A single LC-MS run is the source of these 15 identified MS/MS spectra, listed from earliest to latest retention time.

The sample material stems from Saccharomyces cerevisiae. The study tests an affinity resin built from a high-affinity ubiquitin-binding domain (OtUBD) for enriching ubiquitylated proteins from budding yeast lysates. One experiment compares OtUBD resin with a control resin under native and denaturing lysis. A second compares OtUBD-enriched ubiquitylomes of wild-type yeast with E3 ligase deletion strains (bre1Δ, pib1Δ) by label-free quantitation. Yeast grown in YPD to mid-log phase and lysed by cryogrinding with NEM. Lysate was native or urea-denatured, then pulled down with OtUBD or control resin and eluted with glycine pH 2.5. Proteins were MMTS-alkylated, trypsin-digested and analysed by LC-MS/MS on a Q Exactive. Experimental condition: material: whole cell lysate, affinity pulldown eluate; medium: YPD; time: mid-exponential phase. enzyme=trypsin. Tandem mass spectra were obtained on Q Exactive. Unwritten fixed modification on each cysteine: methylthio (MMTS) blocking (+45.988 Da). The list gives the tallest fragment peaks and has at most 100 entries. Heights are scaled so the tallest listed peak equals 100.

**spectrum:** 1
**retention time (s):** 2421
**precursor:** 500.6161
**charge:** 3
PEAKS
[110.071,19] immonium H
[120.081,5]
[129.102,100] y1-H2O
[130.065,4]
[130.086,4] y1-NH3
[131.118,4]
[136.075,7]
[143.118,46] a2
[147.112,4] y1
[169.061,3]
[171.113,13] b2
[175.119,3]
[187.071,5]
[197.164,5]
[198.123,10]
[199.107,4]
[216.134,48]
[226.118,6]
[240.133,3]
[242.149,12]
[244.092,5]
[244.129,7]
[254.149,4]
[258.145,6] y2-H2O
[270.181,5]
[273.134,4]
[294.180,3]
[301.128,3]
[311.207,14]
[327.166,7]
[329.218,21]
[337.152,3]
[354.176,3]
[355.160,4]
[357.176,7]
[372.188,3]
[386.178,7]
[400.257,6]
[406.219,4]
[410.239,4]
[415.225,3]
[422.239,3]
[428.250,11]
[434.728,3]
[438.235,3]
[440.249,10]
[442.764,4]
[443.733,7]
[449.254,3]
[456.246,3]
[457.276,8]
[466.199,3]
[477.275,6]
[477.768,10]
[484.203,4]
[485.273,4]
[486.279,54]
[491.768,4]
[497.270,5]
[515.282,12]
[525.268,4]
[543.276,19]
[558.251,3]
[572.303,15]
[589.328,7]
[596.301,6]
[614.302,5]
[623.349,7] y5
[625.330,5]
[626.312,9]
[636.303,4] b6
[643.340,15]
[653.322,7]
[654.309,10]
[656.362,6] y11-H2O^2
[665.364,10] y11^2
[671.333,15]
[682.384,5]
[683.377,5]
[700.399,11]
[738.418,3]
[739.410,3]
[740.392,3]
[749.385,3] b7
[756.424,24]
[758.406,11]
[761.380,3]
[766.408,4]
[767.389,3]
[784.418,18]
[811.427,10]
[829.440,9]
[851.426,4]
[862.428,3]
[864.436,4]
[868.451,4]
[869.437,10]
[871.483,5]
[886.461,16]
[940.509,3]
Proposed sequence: AVEQAHLKPHLEK
Certainty: 90%
Bond coverage: 5 of 12 | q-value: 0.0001 | Protein match: Bile pigment transporter 1 (BPT1, P14772) | Organism: Saccharomyces cerevisiae

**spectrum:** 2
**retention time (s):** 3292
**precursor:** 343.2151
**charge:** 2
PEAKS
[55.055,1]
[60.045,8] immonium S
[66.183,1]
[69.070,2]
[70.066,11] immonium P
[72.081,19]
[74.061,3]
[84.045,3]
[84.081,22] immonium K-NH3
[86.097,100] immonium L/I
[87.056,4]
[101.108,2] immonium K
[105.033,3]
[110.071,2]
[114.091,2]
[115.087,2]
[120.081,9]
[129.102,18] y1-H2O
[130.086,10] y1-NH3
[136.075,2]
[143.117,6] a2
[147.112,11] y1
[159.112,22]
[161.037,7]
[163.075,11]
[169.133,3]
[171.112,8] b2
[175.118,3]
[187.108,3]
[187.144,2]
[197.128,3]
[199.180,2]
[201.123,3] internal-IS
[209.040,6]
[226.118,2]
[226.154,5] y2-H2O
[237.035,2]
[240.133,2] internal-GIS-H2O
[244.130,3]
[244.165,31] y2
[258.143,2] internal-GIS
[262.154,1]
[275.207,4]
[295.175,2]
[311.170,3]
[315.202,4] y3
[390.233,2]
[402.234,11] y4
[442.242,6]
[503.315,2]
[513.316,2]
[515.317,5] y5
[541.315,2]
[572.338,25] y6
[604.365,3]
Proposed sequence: LGISAPK
Certainty: 99%
Bond coverage: 6 of 6 | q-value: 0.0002 | Protein match: ATPase family gene 2 protein (AFG2, P32794) | Organism: Saccharomyces cerevisiae

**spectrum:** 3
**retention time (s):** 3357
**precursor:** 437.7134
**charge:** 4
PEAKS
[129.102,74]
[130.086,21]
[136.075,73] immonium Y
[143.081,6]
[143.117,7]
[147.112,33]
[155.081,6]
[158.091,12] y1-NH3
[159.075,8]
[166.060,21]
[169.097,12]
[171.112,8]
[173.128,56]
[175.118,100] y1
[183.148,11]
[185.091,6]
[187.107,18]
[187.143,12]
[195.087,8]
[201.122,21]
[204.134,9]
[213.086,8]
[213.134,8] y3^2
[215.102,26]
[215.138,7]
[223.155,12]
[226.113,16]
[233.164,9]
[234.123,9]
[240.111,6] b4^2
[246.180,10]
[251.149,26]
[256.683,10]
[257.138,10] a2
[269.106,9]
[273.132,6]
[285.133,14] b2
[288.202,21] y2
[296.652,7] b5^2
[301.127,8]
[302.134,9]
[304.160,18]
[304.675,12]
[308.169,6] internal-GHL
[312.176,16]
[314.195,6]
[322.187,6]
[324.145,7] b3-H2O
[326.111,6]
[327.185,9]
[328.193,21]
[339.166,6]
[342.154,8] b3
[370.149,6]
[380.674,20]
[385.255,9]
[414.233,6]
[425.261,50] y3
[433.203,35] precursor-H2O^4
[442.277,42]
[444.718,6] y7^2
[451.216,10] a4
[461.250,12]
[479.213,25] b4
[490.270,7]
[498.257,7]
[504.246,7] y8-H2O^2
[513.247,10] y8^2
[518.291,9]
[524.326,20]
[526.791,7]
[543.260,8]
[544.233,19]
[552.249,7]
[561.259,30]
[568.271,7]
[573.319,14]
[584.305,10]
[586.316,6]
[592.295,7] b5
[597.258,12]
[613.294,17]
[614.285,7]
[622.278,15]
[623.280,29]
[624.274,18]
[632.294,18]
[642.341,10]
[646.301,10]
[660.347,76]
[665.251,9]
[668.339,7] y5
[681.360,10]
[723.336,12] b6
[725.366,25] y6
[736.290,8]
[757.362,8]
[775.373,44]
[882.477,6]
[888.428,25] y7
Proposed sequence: HFGHLMHYGNEHIR
Certainty: 99%
Bond coverage: 11 of 13 | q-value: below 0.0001 | Protein match: 26S proteasome regulatory subunit RPN1 (RPN1, P38764) | Organism: Saccharomyces cerevisiae

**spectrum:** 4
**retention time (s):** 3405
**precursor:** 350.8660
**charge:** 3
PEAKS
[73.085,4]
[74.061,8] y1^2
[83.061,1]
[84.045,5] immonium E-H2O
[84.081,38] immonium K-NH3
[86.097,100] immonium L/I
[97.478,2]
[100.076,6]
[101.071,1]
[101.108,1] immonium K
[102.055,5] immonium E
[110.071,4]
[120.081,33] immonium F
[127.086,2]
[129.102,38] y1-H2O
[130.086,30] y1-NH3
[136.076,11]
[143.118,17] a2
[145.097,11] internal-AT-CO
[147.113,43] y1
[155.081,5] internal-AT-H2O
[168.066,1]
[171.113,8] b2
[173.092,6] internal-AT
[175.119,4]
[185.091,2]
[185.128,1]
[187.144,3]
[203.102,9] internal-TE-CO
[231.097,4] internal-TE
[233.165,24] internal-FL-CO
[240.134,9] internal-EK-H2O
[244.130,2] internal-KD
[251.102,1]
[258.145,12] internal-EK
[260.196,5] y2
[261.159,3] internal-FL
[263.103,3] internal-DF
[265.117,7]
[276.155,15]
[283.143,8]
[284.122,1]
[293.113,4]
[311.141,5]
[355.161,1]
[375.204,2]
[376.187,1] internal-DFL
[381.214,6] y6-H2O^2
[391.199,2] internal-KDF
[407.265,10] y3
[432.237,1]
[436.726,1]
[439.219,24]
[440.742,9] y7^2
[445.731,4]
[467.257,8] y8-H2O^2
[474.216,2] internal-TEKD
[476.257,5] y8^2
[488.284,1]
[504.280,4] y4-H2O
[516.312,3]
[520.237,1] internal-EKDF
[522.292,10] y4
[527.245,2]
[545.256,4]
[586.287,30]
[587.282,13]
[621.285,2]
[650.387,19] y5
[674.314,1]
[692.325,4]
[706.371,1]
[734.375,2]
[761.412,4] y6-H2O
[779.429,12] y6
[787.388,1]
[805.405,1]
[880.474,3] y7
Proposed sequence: VATEKDFLK
Certainty: 99%
Bond coverage: 8 of 8 | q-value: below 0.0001 | Protein match: 26S proteasome regulatory subunit 7 homolog (RPT1, P33299) | Organism: Saccharomyces cerevisiae

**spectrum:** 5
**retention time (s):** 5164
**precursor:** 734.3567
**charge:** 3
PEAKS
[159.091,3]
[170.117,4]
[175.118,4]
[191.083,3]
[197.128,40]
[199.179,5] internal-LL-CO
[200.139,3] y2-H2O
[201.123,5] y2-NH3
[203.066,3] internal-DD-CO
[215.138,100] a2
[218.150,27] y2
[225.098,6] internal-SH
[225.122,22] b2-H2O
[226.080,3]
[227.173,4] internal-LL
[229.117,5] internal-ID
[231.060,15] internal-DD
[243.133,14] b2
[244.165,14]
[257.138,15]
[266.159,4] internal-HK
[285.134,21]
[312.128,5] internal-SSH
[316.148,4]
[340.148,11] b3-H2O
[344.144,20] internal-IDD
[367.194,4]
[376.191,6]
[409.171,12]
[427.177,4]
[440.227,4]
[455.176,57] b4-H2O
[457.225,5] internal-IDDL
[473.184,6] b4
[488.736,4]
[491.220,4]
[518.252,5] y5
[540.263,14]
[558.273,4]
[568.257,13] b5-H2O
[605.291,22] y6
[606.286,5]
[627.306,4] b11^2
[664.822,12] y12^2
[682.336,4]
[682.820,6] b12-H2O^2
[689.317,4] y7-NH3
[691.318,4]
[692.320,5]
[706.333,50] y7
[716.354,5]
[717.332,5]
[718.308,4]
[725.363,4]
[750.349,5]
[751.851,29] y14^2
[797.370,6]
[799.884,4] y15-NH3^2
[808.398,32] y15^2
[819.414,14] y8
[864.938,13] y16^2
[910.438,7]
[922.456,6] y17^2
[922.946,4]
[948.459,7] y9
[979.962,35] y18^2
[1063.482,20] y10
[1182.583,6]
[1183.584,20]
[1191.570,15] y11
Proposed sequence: EIDDLLSSHKDEITSGNEAK
Certainty: 99%
Bond coverage: 14 of 19 | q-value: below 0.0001 | Protein match: Signal recognition particle receptor subunit alpha homolog (SRP101, P32916) | Organism: Saccharomyces cerevisiae

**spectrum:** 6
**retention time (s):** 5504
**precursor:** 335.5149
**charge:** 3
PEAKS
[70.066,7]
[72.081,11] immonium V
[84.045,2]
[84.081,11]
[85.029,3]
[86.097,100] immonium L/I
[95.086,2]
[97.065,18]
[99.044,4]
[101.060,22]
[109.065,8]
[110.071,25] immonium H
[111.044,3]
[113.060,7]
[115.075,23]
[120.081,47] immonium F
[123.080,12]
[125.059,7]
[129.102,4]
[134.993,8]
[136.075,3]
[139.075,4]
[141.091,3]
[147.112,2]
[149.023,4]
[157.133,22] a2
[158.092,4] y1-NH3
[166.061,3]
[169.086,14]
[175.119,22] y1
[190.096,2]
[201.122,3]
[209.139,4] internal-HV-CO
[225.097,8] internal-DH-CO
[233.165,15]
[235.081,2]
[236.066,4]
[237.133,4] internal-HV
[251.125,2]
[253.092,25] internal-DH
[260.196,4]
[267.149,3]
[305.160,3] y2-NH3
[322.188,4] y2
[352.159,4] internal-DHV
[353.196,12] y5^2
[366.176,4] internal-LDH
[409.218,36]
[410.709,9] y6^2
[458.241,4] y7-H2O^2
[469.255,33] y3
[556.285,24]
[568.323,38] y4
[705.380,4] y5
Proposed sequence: ALDHVFFR
Certainty: 99%
Bond coverage: 6 of 7 | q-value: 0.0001 | Protein match: Nucleolar complex-associated protein 3 (NOC3, Q07896) | Organism: Saccharomyces cerevisiae

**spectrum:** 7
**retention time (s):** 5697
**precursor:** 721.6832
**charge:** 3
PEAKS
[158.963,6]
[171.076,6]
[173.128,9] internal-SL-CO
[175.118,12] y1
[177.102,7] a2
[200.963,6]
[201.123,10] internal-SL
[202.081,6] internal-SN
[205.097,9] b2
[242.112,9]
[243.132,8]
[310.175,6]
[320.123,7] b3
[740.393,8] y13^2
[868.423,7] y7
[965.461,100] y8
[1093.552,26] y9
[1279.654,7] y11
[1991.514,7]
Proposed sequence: FGDSNYSLSVKPSYTVQDR
Certainty: 90%
Bond coverage: 8 of 18 | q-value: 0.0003 | Protein match: DNA mismatch repair protein MLH1 (MLH1, P38920) | Organism: Saccharomyces cerevisiae

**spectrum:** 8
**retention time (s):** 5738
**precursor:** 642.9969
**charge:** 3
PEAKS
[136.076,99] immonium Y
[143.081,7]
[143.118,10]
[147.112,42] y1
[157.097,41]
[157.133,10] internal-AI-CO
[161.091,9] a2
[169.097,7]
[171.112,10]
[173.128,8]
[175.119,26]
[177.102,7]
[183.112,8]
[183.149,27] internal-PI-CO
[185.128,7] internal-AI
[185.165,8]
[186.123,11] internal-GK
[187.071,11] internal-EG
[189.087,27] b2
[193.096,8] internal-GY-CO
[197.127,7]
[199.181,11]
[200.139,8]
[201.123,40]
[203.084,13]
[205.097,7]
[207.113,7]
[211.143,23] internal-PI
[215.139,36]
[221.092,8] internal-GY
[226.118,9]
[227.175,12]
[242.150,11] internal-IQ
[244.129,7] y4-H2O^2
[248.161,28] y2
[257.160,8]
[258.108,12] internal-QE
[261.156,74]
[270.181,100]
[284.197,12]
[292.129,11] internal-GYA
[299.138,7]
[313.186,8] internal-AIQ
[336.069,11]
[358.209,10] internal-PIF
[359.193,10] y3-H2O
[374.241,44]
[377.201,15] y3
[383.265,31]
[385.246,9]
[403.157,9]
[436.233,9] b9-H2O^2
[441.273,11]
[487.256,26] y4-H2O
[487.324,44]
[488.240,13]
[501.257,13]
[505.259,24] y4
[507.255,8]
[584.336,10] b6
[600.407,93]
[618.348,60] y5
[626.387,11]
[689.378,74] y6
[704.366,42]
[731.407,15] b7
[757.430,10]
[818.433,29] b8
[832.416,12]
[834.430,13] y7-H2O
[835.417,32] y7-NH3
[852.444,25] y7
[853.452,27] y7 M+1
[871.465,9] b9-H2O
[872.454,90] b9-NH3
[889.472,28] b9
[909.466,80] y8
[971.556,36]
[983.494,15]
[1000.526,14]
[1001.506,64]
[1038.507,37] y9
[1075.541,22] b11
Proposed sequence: TSGKPIFSAEGYAIQETK
Certainty: 99%
Bond coverage: 13 of 17 | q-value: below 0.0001 | Protein match: Glycerol kinase (GUT1, P32190) | Organism: Saccharomyces cerevisiae

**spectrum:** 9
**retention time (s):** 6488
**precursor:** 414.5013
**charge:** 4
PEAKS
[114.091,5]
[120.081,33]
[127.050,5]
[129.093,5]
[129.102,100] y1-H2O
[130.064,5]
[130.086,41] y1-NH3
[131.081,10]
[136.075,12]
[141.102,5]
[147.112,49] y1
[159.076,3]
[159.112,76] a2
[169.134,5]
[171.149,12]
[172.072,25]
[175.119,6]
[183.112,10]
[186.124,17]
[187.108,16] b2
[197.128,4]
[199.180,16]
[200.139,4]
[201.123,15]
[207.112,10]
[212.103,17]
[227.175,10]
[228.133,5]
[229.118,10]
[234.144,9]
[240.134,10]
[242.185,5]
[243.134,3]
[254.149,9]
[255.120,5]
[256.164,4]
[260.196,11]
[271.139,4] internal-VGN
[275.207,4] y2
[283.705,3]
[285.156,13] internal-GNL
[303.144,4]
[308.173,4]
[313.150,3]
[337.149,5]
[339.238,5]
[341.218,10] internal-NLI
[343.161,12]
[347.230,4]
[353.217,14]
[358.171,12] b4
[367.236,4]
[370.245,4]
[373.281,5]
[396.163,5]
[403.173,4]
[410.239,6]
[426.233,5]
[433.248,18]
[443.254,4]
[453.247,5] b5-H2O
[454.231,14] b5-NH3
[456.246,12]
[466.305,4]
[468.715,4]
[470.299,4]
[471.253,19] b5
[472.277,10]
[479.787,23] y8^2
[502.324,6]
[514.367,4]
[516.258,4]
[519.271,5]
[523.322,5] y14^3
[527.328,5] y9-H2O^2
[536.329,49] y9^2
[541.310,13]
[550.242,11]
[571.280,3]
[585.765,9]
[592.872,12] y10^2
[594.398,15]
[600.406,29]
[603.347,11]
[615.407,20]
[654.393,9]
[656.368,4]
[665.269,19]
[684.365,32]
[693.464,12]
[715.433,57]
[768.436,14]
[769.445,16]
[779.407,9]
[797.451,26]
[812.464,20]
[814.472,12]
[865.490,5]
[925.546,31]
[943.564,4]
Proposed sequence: SVGNLILGDRLELKK
Certainty: 99%
Bond coverage: 8 of 14 | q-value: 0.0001 | Protein match: ATPase family gene 2 protein (AFG2, P32794) | Organism: Saccharomyces cerevisiae
Likely also present: VKPVGIVVPNLGHLSK (4+), giving y2 234.144, y3 347.230, y5 541.310, b6 594.398, y6 654.393, b7 693.464, y7 768.436, y8 865.490

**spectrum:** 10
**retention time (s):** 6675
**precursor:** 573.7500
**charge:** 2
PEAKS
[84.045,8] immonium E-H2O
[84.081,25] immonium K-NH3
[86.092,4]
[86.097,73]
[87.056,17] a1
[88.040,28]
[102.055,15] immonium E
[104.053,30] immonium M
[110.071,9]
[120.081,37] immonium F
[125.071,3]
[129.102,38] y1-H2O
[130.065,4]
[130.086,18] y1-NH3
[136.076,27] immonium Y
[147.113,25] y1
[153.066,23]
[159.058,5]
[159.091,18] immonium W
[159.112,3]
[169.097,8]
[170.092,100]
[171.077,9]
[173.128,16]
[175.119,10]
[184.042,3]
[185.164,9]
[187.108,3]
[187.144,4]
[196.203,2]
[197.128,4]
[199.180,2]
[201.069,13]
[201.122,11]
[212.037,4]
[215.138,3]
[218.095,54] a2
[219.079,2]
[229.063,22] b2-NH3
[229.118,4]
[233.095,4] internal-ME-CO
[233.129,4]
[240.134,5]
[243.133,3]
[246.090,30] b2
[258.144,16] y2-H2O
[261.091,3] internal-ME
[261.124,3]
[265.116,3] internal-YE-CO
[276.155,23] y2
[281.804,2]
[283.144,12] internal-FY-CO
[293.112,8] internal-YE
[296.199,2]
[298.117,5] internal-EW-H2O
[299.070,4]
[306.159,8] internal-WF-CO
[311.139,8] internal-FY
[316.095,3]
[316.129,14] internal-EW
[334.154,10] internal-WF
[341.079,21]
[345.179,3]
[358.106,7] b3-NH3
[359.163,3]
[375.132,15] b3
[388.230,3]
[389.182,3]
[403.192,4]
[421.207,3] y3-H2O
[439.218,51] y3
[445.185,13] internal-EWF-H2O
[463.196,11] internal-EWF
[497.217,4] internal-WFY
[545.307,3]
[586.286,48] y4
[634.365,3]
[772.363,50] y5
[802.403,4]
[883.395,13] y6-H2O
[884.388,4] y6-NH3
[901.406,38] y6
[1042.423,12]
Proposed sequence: NMEWFYEK
Certainty: 99%
Bond coverage: 6 of 7 | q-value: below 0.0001 | Protein match: Dicarboxylic amino acid permease (DIP5, P53388) | Organism: Saccharomyces cerevisiae

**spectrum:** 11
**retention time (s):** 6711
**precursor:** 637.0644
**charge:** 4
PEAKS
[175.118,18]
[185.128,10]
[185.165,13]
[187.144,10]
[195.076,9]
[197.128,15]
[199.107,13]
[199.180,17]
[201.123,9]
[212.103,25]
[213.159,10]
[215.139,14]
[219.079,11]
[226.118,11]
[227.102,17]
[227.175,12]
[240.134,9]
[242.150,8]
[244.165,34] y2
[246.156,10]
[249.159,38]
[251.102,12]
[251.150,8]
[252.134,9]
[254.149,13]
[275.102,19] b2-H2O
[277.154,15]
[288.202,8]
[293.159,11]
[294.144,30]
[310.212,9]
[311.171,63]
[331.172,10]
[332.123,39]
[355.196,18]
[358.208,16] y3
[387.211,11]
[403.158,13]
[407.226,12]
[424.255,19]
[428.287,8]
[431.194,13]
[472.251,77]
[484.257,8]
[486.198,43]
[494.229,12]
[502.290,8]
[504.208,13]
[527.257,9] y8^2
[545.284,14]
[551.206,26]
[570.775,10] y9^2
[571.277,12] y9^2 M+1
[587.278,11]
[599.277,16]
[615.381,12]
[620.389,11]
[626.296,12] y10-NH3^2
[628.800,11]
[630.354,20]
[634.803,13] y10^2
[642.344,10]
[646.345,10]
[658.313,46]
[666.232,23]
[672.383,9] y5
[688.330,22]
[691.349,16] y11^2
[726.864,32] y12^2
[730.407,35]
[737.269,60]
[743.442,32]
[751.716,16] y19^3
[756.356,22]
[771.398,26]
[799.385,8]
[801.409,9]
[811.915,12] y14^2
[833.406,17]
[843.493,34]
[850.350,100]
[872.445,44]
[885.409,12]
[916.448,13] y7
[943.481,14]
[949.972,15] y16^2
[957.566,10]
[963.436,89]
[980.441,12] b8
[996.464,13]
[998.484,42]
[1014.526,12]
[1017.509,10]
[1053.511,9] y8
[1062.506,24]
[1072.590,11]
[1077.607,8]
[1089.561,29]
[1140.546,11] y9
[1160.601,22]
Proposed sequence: [+42.0106]-SYPEKFEGIAIQSHEDWKNPK
Certainty: 90%
Bond coverage: 13 of 20 | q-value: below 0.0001 | Protein match: NADP-dependent alcohol dehydrogenase 6 (ADH6, Q04894) | Organism: Saccharomyces cerevisiae

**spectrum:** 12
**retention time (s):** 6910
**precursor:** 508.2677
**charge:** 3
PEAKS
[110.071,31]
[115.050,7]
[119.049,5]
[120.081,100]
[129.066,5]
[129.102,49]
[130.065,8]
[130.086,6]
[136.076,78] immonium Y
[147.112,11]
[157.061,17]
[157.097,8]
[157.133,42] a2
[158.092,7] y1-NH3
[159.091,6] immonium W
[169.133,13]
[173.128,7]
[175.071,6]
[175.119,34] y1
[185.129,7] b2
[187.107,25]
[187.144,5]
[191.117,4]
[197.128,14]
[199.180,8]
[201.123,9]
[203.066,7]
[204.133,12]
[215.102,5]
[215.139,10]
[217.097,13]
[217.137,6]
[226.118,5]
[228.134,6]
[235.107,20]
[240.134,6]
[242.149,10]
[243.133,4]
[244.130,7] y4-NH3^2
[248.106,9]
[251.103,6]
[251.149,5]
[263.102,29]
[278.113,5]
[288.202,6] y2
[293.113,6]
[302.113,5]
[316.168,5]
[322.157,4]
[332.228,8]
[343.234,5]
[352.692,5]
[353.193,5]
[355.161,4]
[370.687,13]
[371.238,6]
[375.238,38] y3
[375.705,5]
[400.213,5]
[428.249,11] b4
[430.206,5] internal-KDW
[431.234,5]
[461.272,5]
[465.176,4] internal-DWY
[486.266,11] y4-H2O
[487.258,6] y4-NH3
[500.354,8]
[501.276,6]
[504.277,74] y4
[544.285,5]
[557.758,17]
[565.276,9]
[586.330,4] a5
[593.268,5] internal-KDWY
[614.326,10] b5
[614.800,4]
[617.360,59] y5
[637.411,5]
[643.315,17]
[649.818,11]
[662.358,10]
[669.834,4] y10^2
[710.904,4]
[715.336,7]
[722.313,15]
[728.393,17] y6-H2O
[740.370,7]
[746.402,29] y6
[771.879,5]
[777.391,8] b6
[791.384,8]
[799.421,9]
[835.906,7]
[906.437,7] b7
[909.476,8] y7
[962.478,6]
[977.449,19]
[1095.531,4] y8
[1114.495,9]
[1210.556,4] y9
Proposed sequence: AIKDWYEIESIR
Certainty: 99%
Bond coverage: 10 of 11 | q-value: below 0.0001 | Protein match: Uncharacterized peptidase YFR006W (YFR006W, P43590) | Organism: Saccharomyces cerevisiae

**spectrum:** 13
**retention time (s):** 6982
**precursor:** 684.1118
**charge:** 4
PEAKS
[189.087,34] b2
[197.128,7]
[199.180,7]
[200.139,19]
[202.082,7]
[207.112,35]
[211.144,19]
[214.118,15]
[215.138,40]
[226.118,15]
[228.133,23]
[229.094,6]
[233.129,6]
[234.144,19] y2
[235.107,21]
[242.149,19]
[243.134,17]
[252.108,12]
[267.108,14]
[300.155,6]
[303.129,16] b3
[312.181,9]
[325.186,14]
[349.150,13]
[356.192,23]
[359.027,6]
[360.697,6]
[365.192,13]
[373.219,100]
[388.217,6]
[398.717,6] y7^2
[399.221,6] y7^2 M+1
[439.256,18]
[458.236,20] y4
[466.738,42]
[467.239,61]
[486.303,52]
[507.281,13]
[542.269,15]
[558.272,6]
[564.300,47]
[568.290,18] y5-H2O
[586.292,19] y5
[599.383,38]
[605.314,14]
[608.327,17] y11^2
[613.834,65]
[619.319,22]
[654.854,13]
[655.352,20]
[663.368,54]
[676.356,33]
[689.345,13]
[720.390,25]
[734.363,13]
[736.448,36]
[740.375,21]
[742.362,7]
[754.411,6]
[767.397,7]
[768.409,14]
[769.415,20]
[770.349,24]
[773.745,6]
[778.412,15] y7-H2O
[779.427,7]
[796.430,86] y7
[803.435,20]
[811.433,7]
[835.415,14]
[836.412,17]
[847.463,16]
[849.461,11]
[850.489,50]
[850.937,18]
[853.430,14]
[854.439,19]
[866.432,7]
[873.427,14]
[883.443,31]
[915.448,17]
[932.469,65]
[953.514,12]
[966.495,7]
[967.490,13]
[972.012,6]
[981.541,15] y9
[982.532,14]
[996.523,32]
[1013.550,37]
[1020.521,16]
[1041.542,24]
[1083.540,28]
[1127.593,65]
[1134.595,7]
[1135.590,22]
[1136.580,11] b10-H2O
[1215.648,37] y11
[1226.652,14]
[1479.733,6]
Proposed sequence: TSNLNFNHIINHLSFGKPIQSHSK
Certainty: 90%
Bond coverage: 8 of 23 | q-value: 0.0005 | Protein match: ER-derived vesicles protein ERV46 (ERV46, P39727) | Organism: Saccharomyces cerevisiae

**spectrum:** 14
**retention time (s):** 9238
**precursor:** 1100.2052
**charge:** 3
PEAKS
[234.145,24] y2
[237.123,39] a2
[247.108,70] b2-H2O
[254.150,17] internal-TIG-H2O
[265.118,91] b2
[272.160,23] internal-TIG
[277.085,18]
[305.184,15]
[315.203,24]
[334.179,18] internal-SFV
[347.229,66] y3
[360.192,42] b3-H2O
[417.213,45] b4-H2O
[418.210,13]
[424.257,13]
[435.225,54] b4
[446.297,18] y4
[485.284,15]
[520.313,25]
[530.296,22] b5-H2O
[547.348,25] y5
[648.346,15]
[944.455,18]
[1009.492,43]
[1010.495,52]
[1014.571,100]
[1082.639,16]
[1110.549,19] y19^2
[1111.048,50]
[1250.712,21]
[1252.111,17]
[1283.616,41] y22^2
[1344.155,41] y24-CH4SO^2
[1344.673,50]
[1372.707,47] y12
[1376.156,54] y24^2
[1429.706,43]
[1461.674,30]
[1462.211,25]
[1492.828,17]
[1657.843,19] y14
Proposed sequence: YTIGLGQTNMSFVNDREDIYSM[+15.9949]SLTVLSK
Certainty: 90%
Bond coverage: 11 of 28 | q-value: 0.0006 | Protein match: Hydroxymethylglutaryl-CoA synthase (ERG13, P54839) | Organism: Saccharomyces cerevisiae

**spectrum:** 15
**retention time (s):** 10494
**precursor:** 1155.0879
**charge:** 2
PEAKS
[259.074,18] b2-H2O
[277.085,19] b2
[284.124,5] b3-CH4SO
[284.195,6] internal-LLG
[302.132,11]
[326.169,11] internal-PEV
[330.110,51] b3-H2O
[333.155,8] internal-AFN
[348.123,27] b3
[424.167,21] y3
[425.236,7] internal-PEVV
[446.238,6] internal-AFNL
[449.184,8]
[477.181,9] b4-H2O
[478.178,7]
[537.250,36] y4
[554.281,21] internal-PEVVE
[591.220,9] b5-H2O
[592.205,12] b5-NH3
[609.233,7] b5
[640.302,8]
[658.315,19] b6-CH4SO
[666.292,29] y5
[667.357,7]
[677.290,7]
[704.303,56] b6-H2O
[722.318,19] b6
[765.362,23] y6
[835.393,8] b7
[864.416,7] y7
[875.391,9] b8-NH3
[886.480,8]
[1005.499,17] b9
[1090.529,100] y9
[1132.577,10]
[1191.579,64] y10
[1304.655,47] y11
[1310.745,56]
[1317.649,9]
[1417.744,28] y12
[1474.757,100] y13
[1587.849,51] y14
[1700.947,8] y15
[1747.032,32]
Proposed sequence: EM[+15.9949]AFNLLGLLTPEVVELCQK
Certainty: 99%
Bond coverage: 14 of 19 | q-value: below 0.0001 | Protein match: Fatty acid synthase subunit alpha (FAS2, P19097) | Organism: Saccharomyces cerevisiae